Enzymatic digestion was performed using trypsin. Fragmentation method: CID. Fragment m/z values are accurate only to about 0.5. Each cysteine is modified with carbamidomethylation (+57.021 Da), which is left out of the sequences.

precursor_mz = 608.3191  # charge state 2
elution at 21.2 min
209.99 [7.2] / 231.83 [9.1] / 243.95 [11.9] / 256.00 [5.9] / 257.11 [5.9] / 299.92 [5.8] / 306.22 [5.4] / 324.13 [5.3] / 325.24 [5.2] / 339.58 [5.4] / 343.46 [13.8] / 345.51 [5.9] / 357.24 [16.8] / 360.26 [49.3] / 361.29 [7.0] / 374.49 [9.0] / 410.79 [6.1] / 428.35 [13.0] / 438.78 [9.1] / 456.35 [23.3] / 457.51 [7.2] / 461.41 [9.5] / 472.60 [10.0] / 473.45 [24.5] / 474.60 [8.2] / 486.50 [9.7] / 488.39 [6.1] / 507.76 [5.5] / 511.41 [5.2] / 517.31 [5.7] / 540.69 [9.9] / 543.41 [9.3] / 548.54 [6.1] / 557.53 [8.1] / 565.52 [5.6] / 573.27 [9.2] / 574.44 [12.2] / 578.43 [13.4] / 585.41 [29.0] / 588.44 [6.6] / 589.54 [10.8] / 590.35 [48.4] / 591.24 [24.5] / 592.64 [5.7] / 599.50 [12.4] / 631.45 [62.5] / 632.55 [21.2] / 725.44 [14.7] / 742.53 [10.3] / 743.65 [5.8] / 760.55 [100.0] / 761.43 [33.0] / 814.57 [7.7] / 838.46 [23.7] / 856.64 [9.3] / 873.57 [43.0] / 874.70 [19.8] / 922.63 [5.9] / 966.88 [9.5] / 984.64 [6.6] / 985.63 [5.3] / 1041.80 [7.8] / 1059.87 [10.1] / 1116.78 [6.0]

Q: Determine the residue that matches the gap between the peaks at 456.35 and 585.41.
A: The gap amounts to 129.06; the matching residue is glutamate (E) at residue mass 129.04.

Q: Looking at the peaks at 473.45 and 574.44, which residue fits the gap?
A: The gap is 100.99, which matches threonine (T), residue mass 101.05.

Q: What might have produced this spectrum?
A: VGGEIEGTIGAGR [99%]

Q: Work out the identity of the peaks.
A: 360.26 [y4]; 361.29 [y4 isotope]; 428.35 [a5]; 456.35 [b5]; 457.51 [b5 isotope]; 473.45 [y5]; 474.60 [y5 isotope]; 574.44 [y6]; 585.41 [b6]; 599.50 [p-18^2+]; 631.45 [y7]; 632.55 [y7 isotope]; 725.44 [b8-18]; 742.53 [y8-18]; 743.65 [y8-18 isotope]; 760.55 [y8]; 761.43 [y8 isotope]; 838.46 [b9-18]; 856.64 [b9]; 873.57 [y9]; 874.70 [y9 isotope]; 1116.78 [y12]

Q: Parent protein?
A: AG2 protein (SLIV_10010, A0ABN4DQP7), residues 609 to 621.

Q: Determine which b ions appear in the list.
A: b5, b6 and b9.